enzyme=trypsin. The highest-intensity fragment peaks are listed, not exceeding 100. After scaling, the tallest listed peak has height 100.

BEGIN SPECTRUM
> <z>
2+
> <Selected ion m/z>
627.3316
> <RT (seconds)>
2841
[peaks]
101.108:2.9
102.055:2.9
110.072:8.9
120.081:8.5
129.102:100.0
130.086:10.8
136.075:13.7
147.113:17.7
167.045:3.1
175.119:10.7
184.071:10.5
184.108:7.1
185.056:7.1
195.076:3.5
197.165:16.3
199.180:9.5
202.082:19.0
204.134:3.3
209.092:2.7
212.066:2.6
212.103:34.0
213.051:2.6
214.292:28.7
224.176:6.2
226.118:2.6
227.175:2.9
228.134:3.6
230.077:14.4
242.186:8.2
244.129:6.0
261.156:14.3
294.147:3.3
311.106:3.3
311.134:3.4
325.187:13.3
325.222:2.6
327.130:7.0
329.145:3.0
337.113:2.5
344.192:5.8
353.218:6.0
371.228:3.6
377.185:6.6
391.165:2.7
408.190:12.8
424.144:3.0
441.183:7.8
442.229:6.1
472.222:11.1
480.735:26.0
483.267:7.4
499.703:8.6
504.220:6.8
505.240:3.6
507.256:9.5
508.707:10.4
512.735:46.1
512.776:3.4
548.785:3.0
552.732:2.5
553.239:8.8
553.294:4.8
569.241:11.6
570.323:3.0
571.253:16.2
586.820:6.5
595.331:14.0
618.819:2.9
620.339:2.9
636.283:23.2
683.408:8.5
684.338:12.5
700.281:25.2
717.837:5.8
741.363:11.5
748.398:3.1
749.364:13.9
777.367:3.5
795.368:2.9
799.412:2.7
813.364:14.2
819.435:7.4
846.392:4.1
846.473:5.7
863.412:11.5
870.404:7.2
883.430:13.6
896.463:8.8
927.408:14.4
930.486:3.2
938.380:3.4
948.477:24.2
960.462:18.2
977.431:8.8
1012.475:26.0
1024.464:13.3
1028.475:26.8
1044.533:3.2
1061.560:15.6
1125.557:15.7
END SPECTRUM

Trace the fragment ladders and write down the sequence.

Precursor at m/z 627.3316 and 2+, hence neutral mass 1252.649 Da.

y series read C-terminus first; origin at water plus a proton (19.018):
y1 147.113: +128.095 = K
y2 261.156: +114.043 = N
y3 408.190: +147.034 = M(+15.99)
y4 571.253: +163.063 = Y
y5 684.338: +113.085 = L/I
y7 883.430: +199.092 = a gap consistent with A + Q
y8 1012.475: +129.045 = E
y9 1125.557: +113.082 = L/I
MH+ minus the last y ion: 128.10 = K

From a start of one proton (1.007), the b ions read from the N-terminal end:
b2 242.186: +241.179 = a gap consistent with K + L/I
b3 371.228: +129.042 = E
b5 570.323: +199.095 = a gap consistent with A + Q
b6 683.408: +113.085 = L/I
b7 846.473: +163.065 = Y
Gap between the last b ion and the whole peptide (MH+, less water): 389.17 = an unresolved gap

Putting the steps together: KLE[199.095 Da]LYM(+15.99)NK. This is not a full sequence. Mass does not tell L from I, so L stands for either.

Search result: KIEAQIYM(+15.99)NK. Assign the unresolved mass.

AQ accounts for the 199.095 gap (calc. 199.096).
The peptide's calculated mass is 1252.649 Da.

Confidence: secure
Annotation: 101.108 (a(1)), 102.055 (E immonium), 129.102 (y(1)-H2O), 130.086 (y(1)-NH3), 136.075 (Y immonium), 147.113 (y(1)), 224.176 (b(2)-H2O), 242.186 (b(2)), 244.129 (y(2)-NH3), 261.156 (y(2)), 311.134 (internal-EAQ-H2O), 329.145 (internal-EAQ), 344.192 (y(3)-CH4SO), 353.218 (b(3)-H2O), 371.228 (b(3)), 391.165 (y(3)-NH3), 408.190 (y(3)), 442.229 (internal-IEAQ), 507.256 (y(4)-CH4SO), 553.239 (y(4)-H2O), 553.294 (b(5)-NH3), 570.323 (b(5)), 571.253 (y(4)), 595.331 (p-CH4SO 2+), 618.819 (p-NH3 2+), 620.339 (y(5)-CH4SO), 683.408 (b(6)), 684.338 (y(5)), 748.398 (y(6)-CH4SO), 795.368 (y(6)-NH3), 819.435 (y(7)-CH4SO), 846.473 (b(7)), 883.430 (y(7)), 948.477 (y(8)-CH4SO), 1012.475 (y(8)), 1061.560 (y(9)-CH4SO), 1125.557 (y(9))